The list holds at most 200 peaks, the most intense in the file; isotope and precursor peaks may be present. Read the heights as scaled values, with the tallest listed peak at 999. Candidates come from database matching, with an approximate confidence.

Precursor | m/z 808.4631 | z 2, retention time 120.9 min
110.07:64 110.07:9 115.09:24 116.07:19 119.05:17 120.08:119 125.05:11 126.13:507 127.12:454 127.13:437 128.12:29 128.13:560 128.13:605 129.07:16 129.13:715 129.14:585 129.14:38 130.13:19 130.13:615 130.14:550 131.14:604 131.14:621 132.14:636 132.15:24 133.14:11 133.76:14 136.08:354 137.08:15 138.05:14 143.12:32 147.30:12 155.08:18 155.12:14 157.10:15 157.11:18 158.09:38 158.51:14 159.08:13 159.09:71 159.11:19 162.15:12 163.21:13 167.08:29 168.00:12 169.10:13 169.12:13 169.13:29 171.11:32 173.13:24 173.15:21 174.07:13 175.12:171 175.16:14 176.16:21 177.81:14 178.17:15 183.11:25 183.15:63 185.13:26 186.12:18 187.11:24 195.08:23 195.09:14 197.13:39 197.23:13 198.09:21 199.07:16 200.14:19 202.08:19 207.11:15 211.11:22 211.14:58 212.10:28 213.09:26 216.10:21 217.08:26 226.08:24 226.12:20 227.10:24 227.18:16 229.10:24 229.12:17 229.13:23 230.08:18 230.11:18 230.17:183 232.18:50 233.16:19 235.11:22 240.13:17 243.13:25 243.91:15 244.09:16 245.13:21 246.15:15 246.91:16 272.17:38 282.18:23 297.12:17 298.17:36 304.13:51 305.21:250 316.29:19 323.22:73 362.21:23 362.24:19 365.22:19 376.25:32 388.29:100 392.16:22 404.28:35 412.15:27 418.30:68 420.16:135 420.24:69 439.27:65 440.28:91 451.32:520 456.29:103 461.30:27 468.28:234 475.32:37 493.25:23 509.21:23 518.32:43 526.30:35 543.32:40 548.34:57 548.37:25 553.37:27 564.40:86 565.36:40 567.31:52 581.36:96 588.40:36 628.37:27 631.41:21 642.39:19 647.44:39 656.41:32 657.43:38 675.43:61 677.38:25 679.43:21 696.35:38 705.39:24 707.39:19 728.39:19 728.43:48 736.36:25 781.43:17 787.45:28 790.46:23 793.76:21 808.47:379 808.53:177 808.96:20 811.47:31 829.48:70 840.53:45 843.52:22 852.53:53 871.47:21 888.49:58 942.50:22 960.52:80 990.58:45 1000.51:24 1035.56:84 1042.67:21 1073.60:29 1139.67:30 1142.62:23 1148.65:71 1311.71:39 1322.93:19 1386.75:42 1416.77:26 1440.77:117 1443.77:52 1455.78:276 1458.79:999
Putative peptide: [TMTpro]-YIFTMLSPLAR
Confidence: 0.99
Theoretical neutral mass: 1614.9128 Da
Error: -0.7 ppm
Explained intensity: 60%
Backbone bonds with an ion: 9 of 10
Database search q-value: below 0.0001
Protein: DNA topoisomerase 2-alpha (Top2a, Q01320)
Location: 804-814
Taxon: Mus musculus
What each peak is:
  120.08 imm(F)
  126.13 reporter ion
  127.12 reporter ion
  127.13 reporter ion
  128.12 reporter ion
  128.13 reporter ion
  128.13 reporter ion
  129.13 reporter ion
  129.14 reporter ion
  129.14 reporter ion
  130.13 reporter ion
  130.13 reporter ion
  130.14 reporter ion
  131.14 reporter ion
  131.14 reporter ion
  132.14 reporter ion
  132.15 reporter ion
  133.14 reporter ion
  136.08 imm(Y)
  137.08 imm(Y) isotope
  157.11 y1-H2O
  158.09 y1-NH3
  175.12 y1
  229.13 y2-NH3
  246.15 y2
  282.18 internal-PLA
  298.17 internal-LSP
  305.21 cleaved tag
  362.21 internal-IFT
  439.27 y4-NH3
  440.28 a1
  456.29 y4
  468.28 b1
  493.25 internal-IFTM
  526.30 y5-NH3
  543.32 y5
  553.37 a2
  581.36 b2
  656.41 y6
  728.43 b3
  787.45 y7
  811.47 b4-H2O
  829.48 b4
  871.47 y8-NH3
  888.49 y8
  942.50 b5-H2O
  960.52 b5
  1035.56 y9
  1073.60 b6
  1142.62 b7-H2O
  1148.65 y10

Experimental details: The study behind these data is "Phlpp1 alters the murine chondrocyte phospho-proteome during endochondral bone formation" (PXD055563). Sample source (organism): Mus musculus. Conditions of this sample: material: chondrocytes; extract: total protein (unenriched); fraction: 09. The peptides come from proteins digested with trypsin. Mass spectrometer: Orbitrap Fusion Lumos.